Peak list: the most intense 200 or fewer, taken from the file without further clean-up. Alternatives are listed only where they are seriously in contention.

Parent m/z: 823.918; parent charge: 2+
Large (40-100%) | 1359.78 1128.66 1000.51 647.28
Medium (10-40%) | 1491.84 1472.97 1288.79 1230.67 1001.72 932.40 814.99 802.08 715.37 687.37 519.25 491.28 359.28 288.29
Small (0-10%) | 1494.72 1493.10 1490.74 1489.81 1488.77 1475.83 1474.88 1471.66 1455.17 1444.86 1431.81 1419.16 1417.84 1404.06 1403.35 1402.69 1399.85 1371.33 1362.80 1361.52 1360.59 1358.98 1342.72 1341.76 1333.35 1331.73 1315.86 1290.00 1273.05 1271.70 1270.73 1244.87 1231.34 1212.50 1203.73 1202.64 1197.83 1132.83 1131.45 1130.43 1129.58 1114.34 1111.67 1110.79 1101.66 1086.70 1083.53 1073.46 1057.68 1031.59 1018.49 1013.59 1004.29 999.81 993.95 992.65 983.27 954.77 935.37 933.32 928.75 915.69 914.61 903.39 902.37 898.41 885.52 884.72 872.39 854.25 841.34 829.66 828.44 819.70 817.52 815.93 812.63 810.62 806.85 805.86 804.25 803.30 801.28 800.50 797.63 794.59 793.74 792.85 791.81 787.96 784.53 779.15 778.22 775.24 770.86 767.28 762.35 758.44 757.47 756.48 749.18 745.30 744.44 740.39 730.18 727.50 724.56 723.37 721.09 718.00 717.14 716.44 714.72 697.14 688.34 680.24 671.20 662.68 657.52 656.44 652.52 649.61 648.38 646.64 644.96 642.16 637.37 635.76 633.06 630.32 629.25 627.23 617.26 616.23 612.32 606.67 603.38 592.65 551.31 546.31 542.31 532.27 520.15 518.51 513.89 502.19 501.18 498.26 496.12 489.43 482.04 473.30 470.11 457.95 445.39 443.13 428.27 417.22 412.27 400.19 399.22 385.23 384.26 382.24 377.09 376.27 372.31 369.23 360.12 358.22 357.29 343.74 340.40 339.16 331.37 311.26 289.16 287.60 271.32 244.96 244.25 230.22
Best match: (tmt)-EC(cam)PVLGDTEEIR 99%
Modifications: a TMT 6/10/11-plex tag on the N-terminus and carbamidomethylation on C2 | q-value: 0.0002 | From protein: Dynein heavy chain 17 (PAPYR_7802, A0ABQ8UEL3) | Location: 1617-1628 | Species: Paratrimastix pyriformis | Neutral mass: 1645.821 Da | Order taken from the database: I11-R12
Peak assignments: y2 = 288.29; y3 = 417.22; y4 = 546.31; y5 = 647.28; y6 = 762.35; y8 = 932.40; y9 = 1031.59; y10 = 1128.66; y11 = 1288.79; b1 = 359.28; b2 = 519.25; b3 = 616.23; b4 = 715.37; b5 = 828.44; b6 = 885.52; b7 = 1000.51; b8 = 1101.66; b9 = 1230.67; b10 = 1359.78; y6-18 = 744.44; y11-17 = 1271.70; a1 = 331.37; a2 = 491.28; a4 = 687.37; a5 = 800.50; a10 = 1331.73; prec-18(2+) = 814.99; b1 isotope = 360.12; b2 isotope = 520.15; b3 isotope = 617.26; y5 isotope = 648.38; b4 isotope = 716.44; y8 isotope = 933.32; y10 isotope = 1129.58; b10 isotope = 1360.59

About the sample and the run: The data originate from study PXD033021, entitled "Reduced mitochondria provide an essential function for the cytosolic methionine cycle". The sample comes from Paratrimastix pyriformis. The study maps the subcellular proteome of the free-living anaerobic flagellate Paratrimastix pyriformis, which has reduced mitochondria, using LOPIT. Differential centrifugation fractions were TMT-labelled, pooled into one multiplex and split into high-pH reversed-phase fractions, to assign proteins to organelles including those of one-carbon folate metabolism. The sample: material: cells; tmt channels: differential centrifugation subcellular fractions (LOPIT). Peptides were produced with trypsin as the protease. Acquisition details: instrument Orbitrap Fusion, fragmentation CID. The fragment scans are low resolution (about ±0.5 m/z).